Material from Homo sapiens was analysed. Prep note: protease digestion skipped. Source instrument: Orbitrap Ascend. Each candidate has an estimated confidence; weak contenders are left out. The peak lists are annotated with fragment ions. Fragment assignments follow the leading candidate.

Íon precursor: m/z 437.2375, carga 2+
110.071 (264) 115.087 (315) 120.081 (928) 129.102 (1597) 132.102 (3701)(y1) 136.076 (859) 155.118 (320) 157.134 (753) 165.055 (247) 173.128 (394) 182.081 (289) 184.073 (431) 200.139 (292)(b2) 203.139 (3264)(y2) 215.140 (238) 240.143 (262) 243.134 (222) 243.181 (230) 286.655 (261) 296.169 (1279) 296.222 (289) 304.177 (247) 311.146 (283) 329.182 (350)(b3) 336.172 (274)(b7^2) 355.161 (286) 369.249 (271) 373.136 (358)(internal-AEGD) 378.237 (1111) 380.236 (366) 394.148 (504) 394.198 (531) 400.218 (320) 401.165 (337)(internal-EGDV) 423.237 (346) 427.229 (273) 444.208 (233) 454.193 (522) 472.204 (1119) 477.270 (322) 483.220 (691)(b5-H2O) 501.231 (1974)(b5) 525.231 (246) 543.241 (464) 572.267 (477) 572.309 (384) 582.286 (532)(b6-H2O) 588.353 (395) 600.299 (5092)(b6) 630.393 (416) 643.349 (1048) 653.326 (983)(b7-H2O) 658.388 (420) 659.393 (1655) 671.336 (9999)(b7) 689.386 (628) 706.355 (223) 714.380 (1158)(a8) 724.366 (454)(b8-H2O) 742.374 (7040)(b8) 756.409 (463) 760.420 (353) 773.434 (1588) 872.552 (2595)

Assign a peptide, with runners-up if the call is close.
KAEGDVAAL - 99%

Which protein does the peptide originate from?
Tropomyosin alpha-4 chain (TPM4, P67936), residues 44 to 52.

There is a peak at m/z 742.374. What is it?
Peak at m/z 742.374, assigned b8: the first 8 residues (KAEGDVAA), charge 1+.

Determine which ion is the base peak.
m/z 671.336 is identified as b7, representing the first 7 residues (KAEGDVA), charge 1+.

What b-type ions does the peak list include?
b2, b3, b5, b6, b7 and b8.